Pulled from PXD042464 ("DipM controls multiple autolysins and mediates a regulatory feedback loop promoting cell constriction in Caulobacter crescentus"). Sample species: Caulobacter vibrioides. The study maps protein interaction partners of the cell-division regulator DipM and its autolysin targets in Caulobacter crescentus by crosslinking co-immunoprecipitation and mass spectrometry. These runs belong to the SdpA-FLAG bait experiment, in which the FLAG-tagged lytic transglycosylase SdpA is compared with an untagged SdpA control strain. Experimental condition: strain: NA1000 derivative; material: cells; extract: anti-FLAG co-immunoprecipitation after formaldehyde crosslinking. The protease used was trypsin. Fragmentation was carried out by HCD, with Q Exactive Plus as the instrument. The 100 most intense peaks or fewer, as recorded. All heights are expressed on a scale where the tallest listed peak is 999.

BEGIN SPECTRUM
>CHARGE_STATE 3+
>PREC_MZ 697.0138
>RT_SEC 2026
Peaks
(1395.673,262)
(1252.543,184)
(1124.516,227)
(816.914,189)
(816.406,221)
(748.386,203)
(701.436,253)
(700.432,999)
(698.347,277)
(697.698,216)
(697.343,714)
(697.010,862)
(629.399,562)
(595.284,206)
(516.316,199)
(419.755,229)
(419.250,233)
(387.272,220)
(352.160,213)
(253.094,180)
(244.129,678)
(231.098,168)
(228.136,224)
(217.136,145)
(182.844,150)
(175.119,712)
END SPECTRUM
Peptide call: SGVVDHVAENDEHALEIVR, probability 0.99
Error: -1.9 ppm | Intensity explained: 82% | Bonds covered: 10 of 18 | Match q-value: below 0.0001 | Protein match: Methylcrotonyl-CoA carboxylase carboxyl transferase subunit (CCNA_02252, A0A0H3CBL1) | Residues: 242-260 | Precursor neutral mass: 2088.020 Da
Interpreted peaks: 175.12 -> y1; 387.27 -> y3; 516.32 -> y4; 629.40 -> y5; 700.43 -> y6; 419.25 -> y7^2; 1395.67 -> y12; 816.41 -> y14^2; 244.13 -> b3; 595.28 -> b6; 1252.54 -> b12; 697.01 -> parent^3; 253.09 -> int DH; 352.16 -> int VDH; 419.76 -> y7^2 isotope; 697.34 -> parent^3 isotope; 701.44 -> y6 isotope; 816.91 -> y14^2 isotope